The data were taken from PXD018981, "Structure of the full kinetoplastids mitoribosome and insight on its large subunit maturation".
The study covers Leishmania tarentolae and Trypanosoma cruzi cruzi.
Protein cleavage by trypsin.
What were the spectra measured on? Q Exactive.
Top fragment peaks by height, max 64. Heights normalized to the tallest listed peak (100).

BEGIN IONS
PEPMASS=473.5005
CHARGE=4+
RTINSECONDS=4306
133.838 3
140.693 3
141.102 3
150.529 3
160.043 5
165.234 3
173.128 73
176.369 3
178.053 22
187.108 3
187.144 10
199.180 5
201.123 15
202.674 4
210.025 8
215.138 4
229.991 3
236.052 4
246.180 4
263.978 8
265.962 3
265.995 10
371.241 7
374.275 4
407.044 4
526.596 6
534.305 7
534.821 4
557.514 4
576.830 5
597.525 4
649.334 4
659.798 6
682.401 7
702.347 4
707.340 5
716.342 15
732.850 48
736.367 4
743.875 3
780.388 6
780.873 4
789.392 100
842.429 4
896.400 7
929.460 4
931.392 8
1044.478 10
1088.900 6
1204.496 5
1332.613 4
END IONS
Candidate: LSILTRPVDC[Carbamidomethyl]SDC[Carbamidomethyl]KVK
How sure: 0.99
Runners-up: none
Error: +1.4 ppm
Bonds covered: 9 of 15
Observed mass: 1889.973 Da
Order taken from the database: L1-S2, T5-D9, V15-K16
Peak labels:
173.13	a2
187.14	int LT-CO
201.12	b2
215.14	int LT
246.18	y2
371.24	int LTR
374.28	y3
526.60	y13+++
534.31	y4
649.33	y5
732.85	y12++
736.37	y6
780.39	y13-H2O++
780.87	y13-NH3++
789.39	y13++
896.40	y7